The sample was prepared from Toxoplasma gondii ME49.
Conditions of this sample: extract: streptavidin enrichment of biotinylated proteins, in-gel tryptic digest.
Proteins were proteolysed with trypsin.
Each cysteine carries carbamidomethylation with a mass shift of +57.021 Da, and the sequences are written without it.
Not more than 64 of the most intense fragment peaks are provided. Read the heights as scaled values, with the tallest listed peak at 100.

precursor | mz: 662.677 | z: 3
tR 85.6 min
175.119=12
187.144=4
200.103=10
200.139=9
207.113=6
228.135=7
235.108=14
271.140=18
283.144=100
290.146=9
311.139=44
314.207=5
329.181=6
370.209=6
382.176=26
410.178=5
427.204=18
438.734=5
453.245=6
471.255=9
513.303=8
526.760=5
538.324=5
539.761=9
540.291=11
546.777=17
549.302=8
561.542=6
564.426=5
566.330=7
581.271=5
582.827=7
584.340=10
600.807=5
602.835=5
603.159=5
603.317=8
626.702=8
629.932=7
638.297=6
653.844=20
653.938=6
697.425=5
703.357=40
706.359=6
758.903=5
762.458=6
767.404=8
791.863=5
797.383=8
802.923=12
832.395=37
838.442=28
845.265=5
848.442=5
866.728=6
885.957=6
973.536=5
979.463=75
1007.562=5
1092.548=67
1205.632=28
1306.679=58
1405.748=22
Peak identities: y1 (175.119); int AQ (200.103); int QV-CO (200.139); int YA-CO (207.113); int QV (228.135); int YA (235.108); int AAQ (271.140); a2 (283.144); y2 (290.146); b2 (311.139); int VTL (314.207); int QVT (329.181); int AAQV (370.209); b3 (382.176); y3-NH3 (410.178); y3 (427.204); y4 (540.291); y8^2+ (546.777); b5 (581.271); y9^2+ (603.317); y10^2+ (653.844); y5 (703.357); y12^2+ (767.404); y13^2+ (802.923); y6 (832.395); y14^2+ (838.442); y7 (979.463); b9 (1007.562); y8 (1092.548); y9 (1205.632); y10 (1306.679); y11 (1405.748)
Potential peptides: {"FYAAQVTLIFEYLHDR": 0.99}
Theoretical neutral mass: 1985.0047 Da; Backbone bonds with an ion: 14 of 15; Source protein: AGC kinase (TGME49_226030, A0A125YVN4); Location: 138-153; Organism: Toxoplasma gondii; Residues whose order the peaks leave open: F1-Y2